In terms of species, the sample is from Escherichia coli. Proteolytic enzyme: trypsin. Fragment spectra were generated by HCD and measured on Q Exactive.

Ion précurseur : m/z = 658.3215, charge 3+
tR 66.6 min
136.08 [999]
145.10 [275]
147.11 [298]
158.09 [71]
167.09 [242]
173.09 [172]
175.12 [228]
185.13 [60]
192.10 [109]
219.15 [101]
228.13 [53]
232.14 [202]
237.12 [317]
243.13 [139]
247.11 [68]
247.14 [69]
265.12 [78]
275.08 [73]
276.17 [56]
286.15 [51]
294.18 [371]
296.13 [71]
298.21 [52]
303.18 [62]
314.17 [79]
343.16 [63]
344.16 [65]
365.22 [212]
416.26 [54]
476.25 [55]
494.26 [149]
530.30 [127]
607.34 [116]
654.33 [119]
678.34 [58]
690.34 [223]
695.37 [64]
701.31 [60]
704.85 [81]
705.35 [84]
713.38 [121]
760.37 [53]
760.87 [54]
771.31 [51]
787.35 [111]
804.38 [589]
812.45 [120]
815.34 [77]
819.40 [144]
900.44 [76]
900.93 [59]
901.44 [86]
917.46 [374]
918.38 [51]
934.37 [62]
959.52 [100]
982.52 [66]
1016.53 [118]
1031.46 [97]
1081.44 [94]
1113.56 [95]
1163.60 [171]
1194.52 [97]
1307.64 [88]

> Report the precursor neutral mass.
That works out to 1971.943 Da: (m/z − 1.00728) × 3.

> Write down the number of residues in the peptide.
A total of 16 residues.

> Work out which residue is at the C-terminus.
Lysine, written K.

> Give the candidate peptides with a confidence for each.
ATYTQTH[Carbamidomethyl]MDFIIEAFK
Confidence in the match: very likely, 90%

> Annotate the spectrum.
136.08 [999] [Y immonium]
145.10 [275] [a2]
147.11 [298] [y1]
158.09 [71] [none]
167.09 [242] [none]
173.09 [172] [b2]
175.12 [228] [none]
185.13 [60] [none]
192.10 [109] [none]
219.15 [101] [none]
228.13 [53] [none]
232.14 [202] [none]
237.12 [317] [none]
243.13 [139] [none]
247.11 [68] [none]
247.14 [69] [none]
265.12 [78] [none]
275.08 [73] [none]
276.17 [56] [y2-H2O]
286.15 [51] [none]
294.18 [371] [y2]
296.13 [71] [none]
298.21 [52] [none]
303.18 [62] [none]
314.17 [79] [internal IEA]
343.16 [63] [none]
344.16 [65] [none]
365.22 [212] [y3]
416.26 [54] [none]
476.25 [55] [y4-H2O]
494.26 [149] [y4]
530.30 [127] [none]
607.34 [116] [y5]
654.33 [119] [y10 2+]
678.34 [58] [none]
690.34 [223] [none]
695.37 [64] [none]
701.31 [60] [none]
704.85 [81] [y11 2+]
705.35 [84] [y11 2+ iso1]
713.38 [121] [none]
760.37 [53] [y12-NH3 2+]
760.87 [54] [y12-NH3 2+ iso1]
771.31 [51] [none]
787.35 [111] [none]
804.38 [589] [none]
812.45 [120] [none]
815.34 [77] [none]
819.40 [144] [y13 2+]
900.44 [76] [none]
900.93 [59] [y14 2+]
901.44 [86] [y14 2+ iso1]
917.46 [374] [none]
918.38 [51] [none]
934.37 [62] [none]
959.52 [100] [none]
982.52 [66] [y8]
1016.53 [118] [none]
1031.46 [97] [none]
1081.44 [94] [none]
1113.56 [95] [y9]
1163.60 [171] [none]
1194.52 [97] [none]
1307.64 [88] [y10]

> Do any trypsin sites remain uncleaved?
Count: 0.